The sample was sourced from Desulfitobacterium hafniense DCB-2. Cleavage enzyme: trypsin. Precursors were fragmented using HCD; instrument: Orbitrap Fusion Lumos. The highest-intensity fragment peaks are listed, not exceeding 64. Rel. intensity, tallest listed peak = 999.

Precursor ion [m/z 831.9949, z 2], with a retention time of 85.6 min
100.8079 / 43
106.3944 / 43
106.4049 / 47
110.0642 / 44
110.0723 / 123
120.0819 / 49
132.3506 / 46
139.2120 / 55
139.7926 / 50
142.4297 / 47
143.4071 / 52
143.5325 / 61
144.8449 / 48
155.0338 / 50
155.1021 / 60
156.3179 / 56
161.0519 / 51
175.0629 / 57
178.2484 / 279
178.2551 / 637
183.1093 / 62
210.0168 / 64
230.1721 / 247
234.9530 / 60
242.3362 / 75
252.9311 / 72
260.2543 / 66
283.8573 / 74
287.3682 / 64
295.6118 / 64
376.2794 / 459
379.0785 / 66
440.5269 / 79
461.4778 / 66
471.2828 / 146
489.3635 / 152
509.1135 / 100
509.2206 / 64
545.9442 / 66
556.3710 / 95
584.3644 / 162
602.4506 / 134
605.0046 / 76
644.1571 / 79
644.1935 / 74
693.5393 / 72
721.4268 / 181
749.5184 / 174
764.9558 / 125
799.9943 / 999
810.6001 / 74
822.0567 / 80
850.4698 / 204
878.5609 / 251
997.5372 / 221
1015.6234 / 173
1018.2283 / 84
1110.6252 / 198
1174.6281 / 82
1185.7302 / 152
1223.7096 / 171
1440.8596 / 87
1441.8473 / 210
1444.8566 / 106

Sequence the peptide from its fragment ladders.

With m/z 831.9949 and charge 2+, the precursor has a neutral mass of 1661.975 Da.

y series from the C-terminal end, starting value H2O + H+ (19.018):
y1 376.2794: +357.2616 = K(+229.16)
y2 489.3635: +113.0841 = L/I
y3 602.4506: +113.0871 = L/I
y4 749.5184: +147.0678 = F
y5 878.5609: +129.0425 = E
y6 1015.6234: +137.0625 = H
The last y ion falls 647.36 short of MH+, which corresponds to an unassigned stretch

From these steps alone: [647.36 Da]HEFLLK(+229.16). L stands for leucine or isoleucine, which have the same mass.

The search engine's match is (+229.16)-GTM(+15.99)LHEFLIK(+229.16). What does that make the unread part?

647.36 Da is (+229.16)-GTM(+15.99)L, whose residues add up to 647.352.
Its calculated mass is 1661.958 Da, and the precursor gives 1661.975.

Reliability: very strong, 99%
Annotated peaks: {"799.9943": "parent-CH4SO²⁺", "376.2794": "y1", "878.5609": "y5", "230.1721": "cleaved tag", "997.5372": "b7-CH4SO", "850.4698": "b6-CH4SO", "1110.6252": "b8-CH4SO", "721.4268": "b5-CH4SO", "749.5184": "y4", "1015.6234": "y6", "1223.7096": "b9-CH4SO", "584.3644": "b4-CH4SO", "489.3635": "y2", "471.2828": "b3-CH4SO", "602.4506": "y3", "110.0723": "immonium H", "1174.6281": "b8", "120.0819": "immonium F"}